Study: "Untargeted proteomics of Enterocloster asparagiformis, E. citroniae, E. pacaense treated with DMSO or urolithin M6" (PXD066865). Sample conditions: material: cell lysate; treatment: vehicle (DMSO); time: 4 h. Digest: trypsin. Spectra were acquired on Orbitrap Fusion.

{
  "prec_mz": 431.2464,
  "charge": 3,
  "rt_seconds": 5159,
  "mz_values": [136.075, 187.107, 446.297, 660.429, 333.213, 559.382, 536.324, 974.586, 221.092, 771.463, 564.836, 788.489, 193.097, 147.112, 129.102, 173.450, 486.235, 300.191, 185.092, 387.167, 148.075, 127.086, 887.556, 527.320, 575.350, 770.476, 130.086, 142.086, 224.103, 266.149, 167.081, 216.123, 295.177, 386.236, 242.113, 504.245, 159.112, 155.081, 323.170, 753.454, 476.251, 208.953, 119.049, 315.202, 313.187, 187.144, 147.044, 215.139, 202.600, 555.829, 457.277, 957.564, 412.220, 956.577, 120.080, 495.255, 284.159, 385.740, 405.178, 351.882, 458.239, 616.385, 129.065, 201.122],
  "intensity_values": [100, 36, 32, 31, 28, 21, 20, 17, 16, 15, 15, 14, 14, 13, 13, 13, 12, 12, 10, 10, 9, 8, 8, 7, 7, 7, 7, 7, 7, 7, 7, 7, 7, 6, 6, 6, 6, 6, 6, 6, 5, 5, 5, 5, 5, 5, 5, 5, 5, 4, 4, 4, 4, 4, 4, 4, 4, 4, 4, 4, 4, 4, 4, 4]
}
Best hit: YGPSVQTLLK(+58.01)K - moderate
Ions assigned:
147.112  y1
333.213  y2
446.297  y3
559.382  y4
660.429  y5
788.489  y6
887.556  y7
974.586  y8
536.324  y9²⁺
564.836  y10²⁺
221.092  b2
405.178  b4
504.245  b5
129.102  y1-H2O
130.086  y1-NH3
315.202  y2-H2O
215.139  y3-NH3²⁺
770.476  y6-H2O
771.463  y6-NH3
385.740  y6-H2O²⁺
386.236  y6-NH3²⁺
956.577  y8-H2O
957.564  y8-NH3
527.320  y9-H2O²⁺
555.829  y10-H2O²⁺
387.167  b4-H2O
486.235  b5-H2O
193.097  a2
476.251  a5
127.086  int(GP-CO)
155.081  int(GP)
159.112  int(SV-CO)
167.081  int(PS-H2O)
185.092  int(PS)
187.107  int(SV)
224.103  int(GPS-H2O)
242.113  int(GPS)
266.149  int(PSV-H2O)
284.159  int(PSV)
300.191  int(LK(+58.01))
412.220  int(PSVQ)
136.075  imm. Y